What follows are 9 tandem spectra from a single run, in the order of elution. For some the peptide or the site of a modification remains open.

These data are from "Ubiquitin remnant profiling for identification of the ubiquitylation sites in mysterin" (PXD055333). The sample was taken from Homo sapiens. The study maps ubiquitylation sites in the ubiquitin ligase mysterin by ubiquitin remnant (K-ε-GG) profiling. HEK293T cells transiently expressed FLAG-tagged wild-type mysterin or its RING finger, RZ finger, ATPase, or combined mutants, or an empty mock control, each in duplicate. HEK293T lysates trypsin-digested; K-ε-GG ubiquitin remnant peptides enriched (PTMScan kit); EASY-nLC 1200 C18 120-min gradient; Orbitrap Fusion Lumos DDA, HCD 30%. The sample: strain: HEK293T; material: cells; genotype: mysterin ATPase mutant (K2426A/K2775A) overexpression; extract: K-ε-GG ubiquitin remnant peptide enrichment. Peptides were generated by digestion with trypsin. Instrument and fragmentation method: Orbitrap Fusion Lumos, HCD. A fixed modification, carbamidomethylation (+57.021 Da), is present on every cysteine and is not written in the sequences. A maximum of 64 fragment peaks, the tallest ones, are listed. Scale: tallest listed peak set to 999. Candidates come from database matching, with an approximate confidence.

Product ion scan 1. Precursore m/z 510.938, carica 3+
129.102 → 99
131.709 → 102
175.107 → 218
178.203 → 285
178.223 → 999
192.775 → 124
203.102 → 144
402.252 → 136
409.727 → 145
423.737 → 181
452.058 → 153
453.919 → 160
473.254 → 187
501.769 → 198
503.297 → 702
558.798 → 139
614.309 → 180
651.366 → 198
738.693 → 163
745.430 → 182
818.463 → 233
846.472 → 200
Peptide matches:
1. K(gg)GANEATK(gg)TLNR - 30%
Peak identities: 402.252 (y3); 423.737 (y6++); 503.297 (y4); 745.430 (y5); 846.472 (y6)

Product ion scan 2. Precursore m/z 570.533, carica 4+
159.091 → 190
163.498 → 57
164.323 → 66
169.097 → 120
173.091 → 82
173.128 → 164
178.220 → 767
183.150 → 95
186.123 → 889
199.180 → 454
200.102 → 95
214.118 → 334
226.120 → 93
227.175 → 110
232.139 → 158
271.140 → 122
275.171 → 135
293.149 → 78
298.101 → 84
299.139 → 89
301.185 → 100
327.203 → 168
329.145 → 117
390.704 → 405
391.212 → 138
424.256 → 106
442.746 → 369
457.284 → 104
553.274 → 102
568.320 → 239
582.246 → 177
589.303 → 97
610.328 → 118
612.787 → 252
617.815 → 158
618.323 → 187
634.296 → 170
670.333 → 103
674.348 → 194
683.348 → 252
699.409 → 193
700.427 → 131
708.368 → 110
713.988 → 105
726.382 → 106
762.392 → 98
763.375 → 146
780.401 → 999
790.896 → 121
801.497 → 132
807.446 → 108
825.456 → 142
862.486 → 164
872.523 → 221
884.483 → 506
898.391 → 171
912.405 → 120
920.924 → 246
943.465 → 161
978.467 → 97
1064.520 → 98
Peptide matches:
1. EAAQEAVK(gg)LCDSYEIRPGK isolated at M+1 - 80%
Peak identities: 173.091 (a2); 186.123 (y2-H2O); 301.185 (y3); 457.284 (y4); 582.246 (b6-H2O); 612.787 (y10++); 699.409 (y6); 862.486 (y7); 1064.520 (y9)

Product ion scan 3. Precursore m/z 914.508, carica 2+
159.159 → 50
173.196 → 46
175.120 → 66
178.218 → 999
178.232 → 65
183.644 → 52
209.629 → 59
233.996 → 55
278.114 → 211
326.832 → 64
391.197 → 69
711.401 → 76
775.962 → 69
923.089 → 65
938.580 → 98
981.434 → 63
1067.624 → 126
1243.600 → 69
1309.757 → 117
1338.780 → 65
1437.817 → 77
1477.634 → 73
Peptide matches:
1. YNIQK(gg)ESTLHLVLR - 90%
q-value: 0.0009
Peak identities: 175.120 (y1); 278.114 (b2); 391.197 (b3); 775.962 (y12++); 938.580 (y8); 1067.624 (y9); 1309.757 (y10); 1437.817 (y11)

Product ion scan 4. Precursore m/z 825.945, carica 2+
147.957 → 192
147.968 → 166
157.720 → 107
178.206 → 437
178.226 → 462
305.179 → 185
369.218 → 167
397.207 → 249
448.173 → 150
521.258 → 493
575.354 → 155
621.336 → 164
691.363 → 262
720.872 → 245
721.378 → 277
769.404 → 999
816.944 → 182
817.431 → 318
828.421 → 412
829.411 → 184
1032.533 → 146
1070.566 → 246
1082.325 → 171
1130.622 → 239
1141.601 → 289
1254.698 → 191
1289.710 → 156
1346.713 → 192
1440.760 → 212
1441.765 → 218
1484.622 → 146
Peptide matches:
1. LPGELAK(gg)HAVSEGTK - 99%
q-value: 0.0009
Peak identities: 305.179 (y3); 397.207 (b4); 521.258 (y5); 691.363 (y7); 720.872 (y13++); 721.378 (y13++ iso1); 769.404 (y14++); 816.944 (p-H2O++); 817.431 (p-NH3++); 828.421 (y8); 1070.566 (y9); 1130.622 (b10); 1141.601 (y10); 1254.698 (y11); 1346.713 (b12); 1440.760 (y13); 1441.765 (y13 iso1)

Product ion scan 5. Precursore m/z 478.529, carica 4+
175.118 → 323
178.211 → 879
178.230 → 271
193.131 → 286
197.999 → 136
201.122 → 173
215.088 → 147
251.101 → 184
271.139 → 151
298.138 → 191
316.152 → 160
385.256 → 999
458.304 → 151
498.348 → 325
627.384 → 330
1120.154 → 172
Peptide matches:
1. K(gg)QLAQIKEMVELPLR isolated at M+1 - 45%
2. KQLAQIK(gg)EMVELPLR isolated at M+1 - 45%
Too few site-determining ions to place the modification firmly.
Peak identities, assuming the first: 175.118 (y1); 193.131 (y3++); 385.256 (y3); 498.348 (y4); 627.384 (y5)

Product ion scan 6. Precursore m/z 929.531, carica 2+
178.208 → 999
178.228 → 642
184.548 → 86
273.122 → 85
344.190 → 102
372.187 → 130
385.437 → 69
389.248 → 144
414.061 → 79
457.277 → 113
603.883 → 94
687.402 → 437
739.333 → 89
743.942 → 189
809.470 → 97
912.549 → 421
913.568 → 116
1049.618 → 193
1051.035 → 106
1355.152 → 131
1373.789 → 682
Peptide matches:
1. ASGGVLPNIHPELLAK(gg)K - 80%
2. ASGGVLPNIHPELLAKK(gg) - 10%
Too few site-determining ions to place the modification firmly.
Peak identities, assuming the first: 273.122 (b4); 344.190 (a5); 372.187 (b5); 389.248 (y2); 687.402 (y11++); 743.942 (y12++); 912.549 (y7); 1049.618 (y8); 1373.789 (y11)

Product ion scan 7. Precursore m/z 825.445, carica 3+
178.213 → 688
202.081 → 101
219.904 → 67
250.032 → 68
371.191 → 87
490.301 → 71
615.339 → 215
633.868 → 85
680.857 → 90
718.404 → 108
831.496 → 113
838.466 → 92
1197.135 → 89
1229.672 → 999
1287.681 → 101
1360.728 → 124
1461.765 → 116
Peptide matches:
1. SNTQVVLLSATMPSDVLEVTK(gg)K - 85%
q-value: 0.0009
Peak identities: 202.081 (b2); 490.301 (y3); 615.339 (y10++); 680.857 (y11++); 718.404 (y5); 831.496 (y6); 838.466 (b8-NH3); 1229.672 (y10); 1360.728 (y11); 1461.765 (y12)

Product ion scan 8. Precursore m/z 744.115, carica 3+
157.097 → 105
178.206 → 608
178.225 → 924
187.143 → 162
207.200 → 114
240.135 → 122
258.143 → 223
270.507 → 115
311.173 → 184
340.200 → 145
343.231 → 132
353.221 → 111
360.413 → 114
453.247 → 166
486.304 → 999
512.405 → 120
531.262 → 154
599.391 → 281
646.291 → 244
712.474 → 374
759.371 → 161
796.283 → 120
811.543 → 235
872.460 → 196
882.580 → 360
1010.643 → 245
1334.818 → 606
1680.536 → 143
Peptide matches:
1. GVTIAQGGVLPNIQAVLLPK(gg)K - 90%
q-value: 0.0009
Peak identities: 157.097 (b2); 240.135 (b3-H2O); 258.143 (b3); 340.200 (internal PK(gg)); 353.221 (b4-H2O); 453.247 (internal PNIQ); 486.304 (y3); 599.391 (y4); 712.474 (y5); 811.543 (y6); 882.580 (y7); 1010.643 (y8); 1334.818 (y11)

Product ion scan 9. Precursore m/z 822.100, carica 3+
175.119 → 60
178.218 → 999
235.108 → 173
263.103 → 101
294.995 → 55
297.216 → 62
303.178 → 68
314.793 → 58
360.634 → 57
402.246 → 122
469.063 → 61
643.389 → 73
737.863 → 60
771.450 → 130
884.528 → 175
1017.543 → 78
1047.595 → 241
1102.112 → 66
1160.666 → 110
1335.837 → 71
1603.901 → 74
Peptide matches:
1. DFGQLSDVAEK(gg)LYIQQIVQR - 90%
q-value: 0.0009
Peak identities: 175.119 (y1); 235.108 (a2); 263.103 (b2); 303.178 (y2); 402.246 (y3); 643.389 (y5); 771.450 (y6); 884.528 (y7); 1047.595 (y8); 1160.666 (y9)